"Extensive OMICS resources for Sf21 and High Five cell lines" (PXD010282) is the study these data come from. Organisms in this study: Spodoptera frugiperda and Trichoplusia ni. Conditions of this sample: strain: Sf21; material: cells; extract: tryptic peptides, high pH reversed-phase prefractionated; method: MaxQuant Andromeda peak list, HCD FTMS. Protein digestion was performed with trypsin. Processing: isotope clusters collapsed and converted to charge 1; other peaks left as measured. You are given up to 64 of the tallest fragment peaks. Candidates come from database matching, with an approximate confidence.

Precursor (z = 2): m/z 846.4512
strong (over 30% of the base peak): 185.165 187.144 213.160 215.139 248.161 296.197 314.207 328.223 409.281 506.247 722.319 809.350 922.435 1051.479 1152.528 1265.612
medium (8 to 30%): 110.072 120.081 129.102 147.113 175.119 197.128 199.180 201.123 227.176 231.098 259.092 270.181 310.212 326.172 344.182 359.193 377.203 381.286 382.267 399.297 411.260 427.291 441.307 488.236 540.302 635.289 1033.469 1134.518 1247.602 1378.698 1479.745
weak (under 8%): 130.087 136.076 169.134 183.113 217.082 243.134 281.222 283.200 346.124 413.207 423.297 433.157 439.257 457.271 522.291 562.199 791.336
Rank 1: LVTLLTEISSEEETK (0.99)
Theoretical neutral mass: 1690.8877 Da
Mass error: +0.1 ppm
Explained intensity: 90%
Bond coverage: 13 of 14
Order not shown by the fragments: L1-V2
Ion assignments: [(129.102, "y1-H2O"), (130.087, "y1-NH3"), (147.113, "y1"), (183.113, "internal VT-H2O"), (185.165, "a2"), (187.144, "internal TL-CO"), (197.128, "internal TL-H2O"), (199.180, "internal LL-CO"), (201.123, "internal VT"), (213.160, "b2"), (215.139, "internal TL"), (217.082, "internal SE"), (227.176, "internal LL"), (231.098, "internal TE"), (243.134, "internal EI"), (248.161, "y2"), (259.092, "internal EE"), (296.197, "b3-H2O"), (310.212, "internal TLL-H2O"), (314.207, "b3"), (326.172, "internal LTE-H2O"), (328.223, "internal TLL"), (344.182, "internal LTE"), (346.124, "internal SEE"), (359.193, "y3-H2O"), (377.203, "y3"), (399.297, "a4"), (409.281, "b4-H2O"), (427.291, "b4"), (433.157, "internal SSEE"), (488.236, "y4-H2O"), (506.247, "y4"), (635.289, "y5"), (722.319, "y6"), (791.336, "y7-H2O"), (809.350, "y7"), (922.435, "y8"), (1033.469, "y9-H2O"), (1051.479, "y9"), (1134.518, "y10-H2O"), (1152.528, "y10"), (1247.602, "y11-H2O"), (1265.612, "y11"), (1378.698, "y12"), (1479.745, "y13")]